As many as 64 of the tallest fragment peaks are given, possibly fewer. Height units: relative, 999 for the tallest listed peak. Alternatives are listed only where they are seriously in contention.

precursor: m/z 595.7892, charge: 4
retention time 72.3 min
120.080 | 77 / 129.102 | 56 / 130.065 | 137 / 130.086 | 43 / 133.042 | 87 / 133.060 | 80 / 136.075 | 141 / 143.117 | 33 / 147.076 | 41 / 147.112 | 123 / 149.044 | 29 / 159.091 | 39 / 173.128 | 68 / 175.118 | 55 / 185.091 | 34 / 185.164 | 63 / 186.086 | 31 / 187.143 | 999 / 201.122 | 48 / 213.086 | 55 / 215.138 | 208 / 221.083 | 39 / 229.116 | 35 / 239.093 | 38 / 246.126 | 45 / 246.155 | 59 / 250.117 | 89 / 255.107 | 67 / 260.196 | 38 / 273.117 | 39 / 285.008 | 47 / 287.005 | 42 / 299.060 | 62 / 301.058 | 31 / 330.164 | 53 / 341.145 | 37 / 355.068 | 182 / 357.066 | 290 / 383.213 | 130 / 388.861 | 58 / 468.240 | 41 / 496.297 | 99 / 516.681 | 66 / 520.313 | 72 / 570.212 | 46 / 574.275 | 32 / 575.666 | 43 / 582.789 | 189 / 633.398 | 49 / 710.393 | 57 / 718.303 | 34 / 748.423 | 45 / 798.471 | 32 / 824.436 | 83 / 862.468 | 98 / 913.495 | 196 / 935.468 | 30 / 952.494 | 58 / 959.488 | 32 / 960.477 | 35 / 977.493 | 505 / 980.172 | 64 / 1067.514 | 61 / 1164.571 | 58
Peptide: NYLHQWTC[+57.0215]LPDQNDVIHAR (90%)
Mods: carbamidomethylation on C8
Chemical formula: C104H154N32O31S
Calculated monoisotopic mass: 2379.1178 Da
Error: +4.1 ppm
Bonds covered: 9 of 18
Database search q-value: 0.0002
From protein: Nebulin (Neb, A0A571BF58)
Observed mass: 2379.128 Da
Peaks accounted for: y10++ = 582.789, Y immonium = 136.075, y3 = 383.213, y4 = 496.297, a2 = 250.117, C(cam) immonium = 133.042, y7 = 824.436, y9 = 1067.514, y2 = 246.155, y10 = 1164.571, y10+++ = 388.861, y8 = 952.494, y6 = 710.393, y1 = 175.118, PDQND internal = 570.212, y8-NH3++ = 468.240, W immonium = 159.091, PDQ internal = 341.145, y10-NH3++ = 574.275, y8-NH3 = 935.468
Likely interfering peptide: TLDNDIM[+15.9949]LIK (2+), giving y1 = 147.112, b2 = 215.138, y2 = 260.196, b3 = 330.164, y4 = 520.313, y5 = 633.398, y6 = 748.423, y7 = 862.468, y8 = 977.493

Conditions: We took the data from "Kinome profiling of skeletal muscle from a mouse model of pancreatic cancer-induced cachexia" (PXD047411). Sample: Mus musculus. Sample details: strain: C57BL/6J; material: quadriceps muscle; extract: multiplexed kinase inhibitor bead enrichment. The proteins had been digested by trypsin. Instrument and fragmentation method: Q Exactive HF, HCD.